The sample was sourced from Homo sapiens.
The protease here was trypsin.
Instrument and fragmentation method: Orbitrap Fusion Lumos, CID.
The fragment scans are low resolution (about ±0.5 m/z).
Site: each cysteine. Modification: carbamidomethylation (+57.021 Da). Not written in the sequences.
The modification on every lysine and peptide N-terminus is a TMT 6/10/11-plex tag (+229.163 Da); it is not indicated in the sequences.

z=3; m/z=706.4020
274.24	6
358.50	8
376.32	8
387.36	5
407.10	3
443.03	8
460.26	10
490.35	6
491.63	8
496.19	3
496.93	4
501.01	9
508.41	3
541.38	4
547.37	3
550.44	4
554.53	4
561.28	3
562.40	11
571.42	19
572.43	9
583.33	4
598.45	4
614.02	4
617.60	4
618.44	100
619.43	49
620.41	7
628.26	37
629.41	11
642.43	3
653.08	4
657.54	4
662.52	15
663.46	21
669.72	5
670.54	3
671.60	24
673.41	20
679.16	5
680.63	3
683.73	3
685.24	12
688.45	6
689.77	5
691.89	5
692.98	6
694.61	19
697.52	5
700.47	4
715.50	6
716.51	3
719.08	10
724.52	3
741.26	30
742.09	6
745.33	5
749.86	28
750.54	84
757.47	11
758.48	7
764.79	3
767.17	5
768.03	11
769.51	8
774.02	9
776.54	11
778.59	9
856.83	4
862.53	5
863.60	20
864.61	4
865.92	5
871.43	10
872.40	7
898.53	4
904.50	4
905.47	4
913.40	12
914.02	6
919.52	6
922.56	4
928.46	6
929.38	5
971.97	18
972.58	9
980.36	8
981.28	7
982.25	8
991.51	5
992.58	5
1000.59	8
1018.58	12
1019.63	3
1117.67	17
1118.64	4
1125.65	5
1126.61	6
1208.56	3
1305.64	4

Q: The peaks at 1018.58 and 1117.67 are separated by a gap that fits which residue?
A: Here the gap is 99.09, a match for valine (V) with its residue mass of 99.07.

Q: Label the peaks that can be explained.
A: b9(2+) or y9(2+) at 628.26, y11(2+) at 749.86, b10(2+) at 671.60, y3 at 663.46, y5 at 863.60, b8 at 1117.67, b10-18(2+) at 662.52, b7 at 1018.58, y4 at 776.54, y2 at 562.40, b11-18(2+) at 719.08, b13(2+) at 871.43, b6(2+) at 460.26, b12(2+) at 778.59, y6(2+) or b7-18(2+) at 501.01, y1 at 376.32, b12-18(2+) at 769.51, b6 at 919.52, b5 at 862.53, y5+i at 864.61, b8+i at 1118.64, b7+i at 1019.63

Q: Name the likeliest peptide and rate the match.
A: NYLNQGVVHSITWK
Certainty: 99%
Could also be: none close

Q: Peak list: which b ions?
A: b5, b6, b7, b8, b10, b12 and b13.